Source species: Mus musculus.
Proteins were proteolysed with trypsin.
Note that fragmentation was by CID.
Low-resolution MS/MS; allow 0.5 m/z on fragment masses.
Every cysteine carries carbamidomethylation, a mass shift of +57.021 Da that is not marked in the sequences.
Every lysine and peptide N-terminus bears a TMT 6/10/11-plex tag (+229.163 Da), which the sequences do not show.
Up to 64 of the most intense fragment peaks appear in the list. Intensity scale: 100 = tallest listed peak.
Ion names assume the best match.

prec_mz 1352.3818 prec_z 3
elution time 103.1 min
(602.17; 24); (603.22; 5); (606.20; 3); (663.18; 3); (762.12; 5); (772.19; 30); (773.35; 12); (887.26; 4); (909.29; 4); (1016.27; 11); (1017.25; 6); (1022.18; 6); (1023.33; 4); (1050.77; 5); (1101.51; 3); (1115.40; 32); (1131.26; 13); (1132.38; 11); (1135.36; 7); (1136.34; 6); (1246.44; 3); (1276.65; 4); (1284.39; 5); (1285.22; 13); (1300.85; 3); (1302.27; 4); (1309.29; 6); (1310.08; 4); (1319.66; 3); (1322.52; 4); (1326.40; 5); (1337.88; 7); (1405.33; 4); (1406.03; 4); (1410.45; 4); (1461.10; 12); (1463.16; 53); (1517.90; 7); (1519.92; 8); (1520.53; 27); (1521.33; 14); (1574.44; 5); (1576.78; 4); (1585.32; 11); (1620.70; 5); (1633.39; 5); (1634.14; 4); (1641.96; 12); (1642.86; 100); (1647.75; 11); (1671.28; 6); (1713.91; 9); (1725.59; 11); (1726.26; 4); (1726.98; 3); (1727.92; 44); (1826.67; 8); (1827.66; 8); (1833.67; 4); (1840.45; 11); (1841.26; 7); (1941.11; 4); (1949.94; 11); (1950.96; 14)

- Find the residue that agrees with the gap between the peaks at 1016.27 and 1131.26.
  That is a gap of 114.99, so it matches aspartate (D) (residue mass 115.03).

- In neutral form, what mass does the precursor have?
  4054.124 Da, from (m/z − 1.00728) × 3.

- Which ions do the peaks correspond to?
  602.17 (y3), 603.22 (y3 13C), 663.18 (b4), 762.12 (b5), 772.19 (y5), 773.35 (y5 13C), 887.26 (y6), 909.29 (b6), 1016.27 (y7), 1017.25 (y7 13C), 1022.18 (b7), 1023.33 (b7 13C), 1115.40 (b18^2), 1131.26 (y8), 1132.38 (y8 13C), 1135.36 (b8), 1136.34 (b8 13C), 1246.44 (y9), 1284.39 (b21^2), 1405.33 (b23^2), 1461.10 (y24^2), 1463.16 (b24^2), 1520.53 (b25^2), 1641.96 (b27^2), 1647.75 (y27^2), 1725.59 (y29^2), 1826.67 (y14), 1827.66 (y14 13C), 1840.45 (b31^2)

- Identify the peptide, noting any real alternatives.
  CSEGVFLLTTTPRPVIVEPLEQLDDEDGLPEK (confidence 99%)

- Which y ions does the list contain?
  y3, y5, y6, y7, y8, y9, y14, y24, y27 and y29.

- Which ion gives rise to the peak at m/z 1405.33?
  The peak at m/z 1405.33 is assigned to b23^2, which represents the first 23 residues (CSEGVFLLTTTPRPVIVEPLEQL), charge 2+.

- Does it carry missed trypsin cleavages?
  Zero.